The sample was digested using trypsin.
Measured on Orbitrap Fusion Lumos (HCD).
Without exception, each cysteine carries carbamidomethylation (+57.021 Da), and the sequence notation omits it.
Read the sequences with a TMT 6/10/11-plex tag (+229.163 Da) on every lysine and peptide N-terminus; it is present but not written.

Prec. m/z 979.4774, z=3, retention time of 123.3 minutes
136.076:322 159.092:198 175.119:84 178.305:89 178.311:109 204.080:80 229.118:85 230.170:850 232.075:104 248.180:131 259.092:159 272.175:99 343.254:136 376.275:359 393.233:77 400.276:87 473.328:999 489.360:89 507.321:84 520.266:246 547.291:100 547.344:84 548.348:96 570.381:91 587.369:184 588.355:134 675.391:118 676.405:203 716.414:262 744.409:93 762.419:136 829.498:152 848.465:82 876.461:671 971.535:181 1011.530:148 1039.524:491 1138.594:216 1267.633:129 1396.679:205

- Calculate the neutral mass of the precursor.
  The calculation (m/z − 1.00728) × 3 returns 2935.410 Da.

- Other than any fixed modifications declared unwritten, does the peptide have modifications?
  No modifications to list.

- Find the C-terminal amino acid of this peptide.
  Lysine (K)

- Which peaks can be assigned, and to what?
  376.275 = y(1) +K, 473.328 = y(2) +P, 587.369 = y(3) +N, 716.414 = y(4) +E, 829.498 = y(5) +L, 343.254 = b(1) +L, 588.355 = b(4) +SGT, 675.391 = b(5) +S, 762.419 = b(6) +S, 876.461 = b(7) +N, 1039.524 = b(8) +Y, 1138.594 = b(9) +V, 1267.633 = b(10) +E, 1396.679 = b(11) +E, 744.409 = b(6)-H2O, 848.465 = a(7), 1011.530 = a(8), 204.080 = internal-CA-CO, 229.118 = internal-VE, 232.075 = internal-CA, 259.092 = internal-EE, 136.076 = immonium Y, 159.092 = immonium W, 230.170 = tag ion

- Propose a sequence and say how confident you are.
  LSGTSSNYVEEMYCAWLENPK
Posterior probability: 0.99

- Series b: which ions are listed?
  b1, b4, b5, b6, b7, b8, b9, b10 and b11.

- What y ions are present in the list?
  y1, y2, y3, y4 and y5.